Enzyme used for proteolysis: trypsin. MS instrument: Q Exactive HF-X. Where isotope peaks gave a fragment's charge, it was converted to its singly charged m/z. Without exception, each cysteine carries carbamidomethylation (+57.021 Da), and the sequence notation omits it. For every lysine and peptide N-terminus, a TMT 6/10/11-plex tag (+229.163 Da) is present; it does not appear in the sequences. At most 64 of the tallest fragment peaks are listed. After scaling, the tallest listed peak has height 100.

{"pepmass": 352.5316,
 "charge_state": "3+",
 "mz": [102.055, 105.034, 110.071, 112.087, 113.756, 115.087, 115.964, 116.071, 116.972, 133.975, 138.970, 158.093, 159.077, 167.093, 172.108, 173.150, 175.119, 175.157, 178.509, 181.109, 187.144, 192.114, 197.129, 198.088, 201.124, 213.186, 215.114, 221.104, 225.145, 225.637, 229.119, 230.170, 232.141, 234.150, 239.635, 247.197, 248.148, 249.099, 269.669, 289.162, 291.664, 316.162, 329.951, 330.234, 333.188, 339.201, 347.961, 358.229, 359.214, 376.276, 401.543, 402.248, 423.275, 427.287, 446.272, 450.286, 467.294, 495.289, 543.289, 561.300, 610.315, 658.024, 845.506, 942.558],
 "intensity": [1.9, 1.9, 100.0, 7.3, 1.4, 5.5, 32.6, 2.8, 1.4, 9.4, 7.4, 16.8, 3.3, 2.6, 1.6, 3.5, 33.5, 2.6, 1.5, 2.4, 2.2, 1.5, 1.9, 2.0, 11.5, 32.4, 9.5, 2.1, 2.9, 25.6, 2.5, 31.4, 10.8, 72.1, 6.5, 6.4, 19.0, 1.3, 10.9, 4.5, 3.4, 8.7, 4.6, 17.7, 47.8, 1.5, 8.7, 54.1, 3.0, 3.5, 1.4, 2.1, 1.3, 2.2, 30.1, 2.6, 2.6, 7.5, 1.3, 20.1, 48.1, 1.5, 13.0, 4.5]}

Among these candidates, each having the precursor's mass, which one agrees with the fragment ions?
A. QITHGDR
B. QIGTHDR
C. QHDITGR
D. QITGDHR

(C)

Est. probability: 0.98
Assigned peaks: 110.071 [imm H], 358.229 [b1], 610.315 [b3], 333.188 [y3], 175.119 [y1], 230.170 [whole tag], 446.272 [y4], 561.300 [y5], 248.148 [b2²⁺], 330.234 [a1], 158.093 [y1-NH3], 201.124 [int DI-CO], 232.141 [y2], 215.114 [y2-NH3], 316.162 [y3-NH3], 495.289 [b2], 112.087 [imm R-NH3], 239.635 [b2-NH3²⁺], 159.077 [int TG], 467.294 [a2], 229.119 [int DI], 543.289 [y5-H2O]